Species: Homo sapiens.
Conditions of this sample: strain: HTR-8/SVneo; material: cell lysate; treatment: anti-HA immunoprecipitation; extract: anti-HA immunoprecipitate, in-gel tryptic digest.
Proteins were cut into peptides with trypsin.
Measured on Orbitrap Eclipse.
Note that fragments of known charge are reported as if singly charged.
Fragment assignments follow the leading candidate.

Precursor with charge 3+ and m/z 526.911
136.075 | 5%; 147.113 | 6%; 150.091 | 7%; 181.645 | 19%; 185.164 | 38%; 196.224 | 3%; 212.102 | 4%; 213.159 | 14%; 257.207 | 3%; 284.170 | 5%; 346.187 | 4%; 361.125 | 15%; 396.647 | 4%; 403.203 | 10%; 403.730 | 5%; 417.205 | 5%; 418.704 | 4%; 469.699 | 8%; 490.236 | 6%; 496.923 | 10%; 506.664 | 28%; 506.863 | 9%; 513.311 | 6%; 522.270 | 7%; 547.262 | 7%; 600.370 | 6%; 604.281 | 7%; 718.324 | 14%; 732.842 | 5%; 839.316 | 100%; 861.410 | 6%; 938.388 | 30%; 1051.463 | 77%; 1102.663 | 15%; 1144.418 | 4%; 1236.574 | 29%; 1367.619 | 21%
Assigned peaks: y15 (1236.57), y16 (1367.62), y10 (718.32), y5 (403.20), y12++ (469.70), y7 (547.26), y8 (604.28), y6 (490.24), b9 (861.41), y17++ (732.84), imm(Y) (136.08), y4 (346.19), b3 (212.10)
Candidate: GGPMGR[Dimethyl]GGYGGGGSGGGGR
Probability: 80%